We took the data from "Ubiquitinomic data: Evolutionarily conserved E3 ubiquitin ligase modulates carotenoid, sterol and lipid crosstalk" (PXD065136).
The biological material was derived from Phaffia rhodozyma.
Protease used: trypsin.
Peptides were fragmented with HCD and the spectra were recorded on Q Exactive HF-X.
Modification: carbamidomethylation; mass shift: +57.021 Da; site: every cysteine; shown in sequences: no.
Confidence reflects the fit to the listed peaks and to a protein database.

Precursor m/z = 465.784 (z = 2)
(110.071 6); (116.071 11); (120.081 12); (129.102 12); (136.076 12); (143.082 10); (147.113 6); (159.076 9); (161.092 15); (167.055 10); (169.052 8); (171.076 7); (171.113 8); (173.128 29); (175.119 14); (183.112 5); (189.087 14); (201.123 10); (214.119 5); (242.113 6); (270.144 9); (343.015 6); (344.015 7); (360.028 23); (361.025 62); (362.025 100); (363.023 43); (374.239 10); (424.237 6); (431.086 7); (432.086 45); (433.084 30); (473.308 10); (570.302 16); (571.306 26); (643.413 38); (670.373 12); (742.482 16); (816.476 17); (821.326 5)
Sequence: STVGLVNLK (secure)
Mods: none
Monoisotopic mass: 929.5546 Da
Matched intensity: 19%
Bond coverage: 5 of 8
From protein: Uncharacterized conserved protein XAP-5 (A0A0F7SXE2)
Species: Phaffia rhodozyma
Observed mass: 929.553 Da
Order not fixed by the main ion series: S1-T2, G4-L5, N7-L8
Matched peaks:
| m/z | ion |
|---|---|
| 129.102 | y(1)-18 |
| 147.113 | y(1) |
| 161.092 | a(2) |
| 171.076 | b(2)-18 |
| 189.087 | b(2) |
| 270.144 | b(3)-18 |
| 374.239 | y(3) |
| 473.308 | y(4) |
| 643.413 | y(6) |
| 742.482 | y(7) |